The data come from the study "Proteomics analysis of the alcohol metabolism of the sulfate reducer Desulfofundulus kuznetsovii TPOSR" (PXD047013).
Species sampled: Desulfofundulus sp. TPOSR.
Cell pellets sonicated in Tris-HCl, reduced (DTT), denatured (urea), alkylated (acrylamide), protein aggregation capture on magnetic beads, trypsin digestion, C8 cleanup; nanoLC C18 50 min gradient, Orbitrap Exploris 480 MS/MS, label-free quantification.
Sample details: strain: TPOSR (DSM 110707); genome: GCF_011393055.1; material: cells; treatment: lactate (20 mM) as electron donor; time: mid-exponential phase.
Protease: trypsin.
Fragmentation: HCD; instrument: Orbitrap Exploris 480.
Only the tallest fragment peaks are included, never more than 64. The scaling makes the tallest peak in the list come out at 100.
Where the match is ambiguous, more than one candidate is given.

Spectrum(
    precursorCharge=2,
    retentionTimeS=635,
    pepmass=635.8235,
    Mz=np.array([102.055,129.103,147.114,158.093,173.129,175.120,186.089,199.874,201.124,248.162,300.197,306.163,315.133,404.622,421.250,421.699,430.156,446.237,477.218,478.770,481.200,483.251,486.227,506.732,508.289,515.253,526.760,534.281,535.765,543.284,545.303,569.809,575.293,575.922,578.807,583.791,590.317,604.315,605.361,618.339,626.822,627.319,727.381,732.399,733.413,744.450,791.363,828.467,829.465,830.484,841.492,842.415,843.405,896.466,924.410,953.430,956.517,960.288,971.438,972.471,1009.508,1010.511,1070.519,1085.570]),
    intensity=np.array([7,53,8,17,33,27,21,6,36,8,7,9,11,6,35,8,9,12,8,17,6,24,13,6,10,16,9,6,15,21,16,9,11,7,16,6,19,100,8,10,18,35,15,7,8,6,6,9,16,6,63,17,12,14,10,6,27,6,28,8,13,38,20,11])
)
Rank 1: NAEDPAKVAAER
Reliability: high, 99%
Mods: none
Chemical formula: C52H87N17O20
Theoretical neutral mass: 1269.6313 Da
Mass error: +0.9 ppm
Matched intensity: 37%
Cleavages seen: 9 of 11
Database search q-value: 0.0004
Precursor neutral mass: 1269.632 Da
Order not fixed by the main ion series: A6-K7, A10-E11
Peaks accounted for:
102.055  E immonium
158.093  a2
175.120  y1
186.089  b2
315.133  b3
421.250  y8++
430.156  b4
446.237  y4
478.770  y9++
534.281  y10-H2O++
543.284  y10++
545.303  y5
569.809  y11-H2O++
578.807  y11++
626.822  prec-H2O++
627.319  prec-NH3++
744.450  y7
841.492  y8
896.466  b9
956.517  y9
1085.570  y10